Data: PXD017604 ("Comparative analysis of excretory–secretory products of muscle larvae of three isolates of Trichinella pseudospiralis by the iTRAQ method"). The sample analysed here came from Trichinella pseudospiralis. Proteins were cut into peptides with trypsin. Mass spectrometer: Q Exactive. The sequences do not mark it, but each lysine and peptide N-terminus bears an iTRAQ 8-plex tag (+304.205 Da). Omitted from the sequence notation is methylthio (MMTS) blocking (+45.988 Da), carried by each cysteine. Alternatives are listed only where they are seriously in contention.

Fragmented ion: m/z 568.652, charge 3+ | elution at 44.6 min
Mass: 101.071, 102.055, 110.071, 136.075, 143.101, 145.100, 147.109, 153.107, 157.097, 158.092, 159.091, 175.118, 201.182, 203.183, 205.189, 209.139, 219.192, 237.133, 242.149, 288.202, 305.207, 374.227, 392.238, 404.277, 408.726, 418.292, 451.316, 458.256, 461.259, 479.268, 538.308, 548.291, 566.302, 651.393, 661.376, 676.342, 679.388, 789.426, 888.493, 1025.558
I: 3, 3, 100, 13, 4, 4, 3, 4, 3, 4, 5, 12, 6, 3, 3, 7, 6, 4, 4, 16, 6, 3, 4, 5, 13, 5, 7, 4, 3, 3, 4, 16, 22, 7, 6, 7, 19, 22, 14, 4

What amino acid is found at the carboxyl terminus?
Arginine, written R.

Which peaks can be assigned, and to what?
y1+ (175.118), y2+ (288.202), y4+ (548.291), y5+ (676.342), y6+ (789.426), y7+ (888.493), y8+ (1025.558), b1+ (392.238), b2+ (479.268), b3+ (566.302), b4+ (679.388), b5++ (408.726), b6++ (458.256), y1-NH3+ (158.092), b2-H2O+ (461.259), b4-H2O+ (661.376), a3+ (538.308), a4+ (651.393), int HV-CO (209.139), int HV (237.133), int LQ (242.149), imm(Q) (101.071), imm(E) (102.055), imm(H) (110.071)

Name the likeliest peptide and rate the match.
#1 SSSLHVLQMEIR | high

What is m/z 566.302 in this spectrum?
The peak at m/z 566.302 is b3+: the first 3 residues (SSS), charge 1+.

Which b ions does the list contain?
b1, b2, b3, b4, b5 and b6.

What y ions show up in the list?
y1, y2, y4, y5, y6, y7 and y8.

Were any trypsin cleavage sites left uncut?
There are none.